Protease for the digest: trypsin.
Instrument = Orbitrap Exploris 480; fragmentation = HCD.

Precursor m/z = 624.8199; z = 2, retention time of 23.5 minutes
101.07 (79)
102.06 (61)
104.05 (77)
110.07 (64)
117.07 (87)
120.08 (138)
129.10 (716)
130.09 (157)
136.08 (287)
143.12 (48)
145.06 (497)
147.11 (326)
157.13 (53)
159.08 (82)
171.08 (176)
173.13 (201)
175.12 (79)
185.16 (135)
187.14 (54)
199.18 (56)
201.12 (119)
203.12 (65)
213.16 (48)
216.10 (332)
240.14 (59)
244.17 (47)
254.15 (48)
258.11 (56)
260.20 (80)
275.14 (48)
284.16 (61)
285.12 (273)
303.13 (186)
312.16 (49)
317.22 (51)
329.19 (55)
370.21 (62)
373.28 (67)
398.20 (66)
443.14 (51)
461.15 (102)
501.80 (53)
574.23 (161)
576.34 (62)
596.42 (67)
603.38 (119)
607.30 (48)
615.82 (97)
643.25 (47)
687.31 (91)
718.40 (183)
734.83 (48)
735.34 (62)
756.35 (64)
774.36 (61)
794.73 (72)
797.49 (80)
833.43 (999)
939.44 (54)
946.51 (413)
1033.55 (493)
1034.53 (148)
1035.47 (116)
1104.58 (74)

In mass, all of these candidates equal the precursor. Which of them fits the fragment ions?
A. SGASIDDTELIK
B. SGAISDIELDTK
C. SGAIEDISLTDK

A
Matched b and y ions by option: 12 for A, 7 for B and 5 for C.

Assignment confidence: very high, 99%
Peak identities:
- imm(E), 102.06
- a2, 117.07
- y1-H2O, 129.10
- y1-NH3, 130.09
- b2, 145.06
- y1, 147.11
- int AS, 159.08
- int SI-CO, 173.13
- int SI, 201.12
- b3, 216.10
- y2, 260.20
- a4, 275.14
- b4-H2O, 285.12
- b4, 303.13
- y3, 373.28
- b5-H2O, 398.20
- int DDTE, 461.15
- y5, 603.38
- prec-H2O 2+, 615.82
- y6, 718.40
- y7, 833.43
- y8, 946.51
- y9, 1033.55
- y10, 1104.58